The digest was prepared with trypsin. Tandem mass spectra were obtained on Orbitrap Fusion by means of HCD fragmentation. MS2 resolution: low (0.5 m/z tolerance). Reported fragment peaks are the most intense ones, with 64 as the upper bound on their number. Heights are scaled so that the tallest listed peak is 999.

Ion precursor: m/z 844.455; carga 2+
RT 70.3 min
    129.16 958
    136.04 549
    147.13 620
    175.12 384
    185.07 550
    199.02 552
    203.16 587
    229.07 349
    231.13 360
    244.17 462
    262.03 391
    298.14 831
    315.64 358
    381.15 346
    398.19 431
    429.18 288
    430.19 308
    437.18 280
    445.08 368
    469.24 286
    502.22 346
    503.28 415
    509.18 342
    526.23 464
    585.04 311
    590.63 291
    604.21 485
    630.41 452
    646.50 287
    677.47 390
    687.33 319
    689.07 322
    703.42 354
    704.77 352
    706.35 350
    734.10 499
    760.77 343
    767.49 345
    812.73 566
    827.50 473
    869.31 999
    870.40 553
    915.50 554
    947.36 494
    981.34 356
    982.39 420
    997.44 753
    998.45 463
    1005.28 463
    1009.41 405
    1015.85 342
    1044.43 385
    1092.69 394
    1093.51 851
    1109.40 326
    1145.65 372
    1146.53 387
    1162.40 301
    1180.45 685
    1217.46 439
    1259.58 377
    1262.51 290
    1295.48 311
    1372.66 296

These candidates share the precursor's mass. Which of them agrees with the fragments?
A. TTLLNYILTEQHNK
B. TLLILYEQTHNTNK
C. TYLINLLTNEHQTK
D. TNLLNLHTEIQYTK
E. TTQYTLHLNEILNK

Chosen: A (TTLLNYILTEQHNK). A count of matched b and y ions gives 14 for A, 1 for B, 2 for C, 1 for D and 3 for E.

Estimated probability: 99%
Fragment matches:
136.04: immonium Y
147.13: y1
175.12: a2
185.07: b2-H2O
203.16: b2
298.14: b3-H2O
398.19: y3
429.18: b4
526.23: y4
630.41: y10(2+)
706.35: b6
869.31: y7
870.40: y7+i
982.39: y8
1145.65: y9
1259.58: y10
1372.66: y11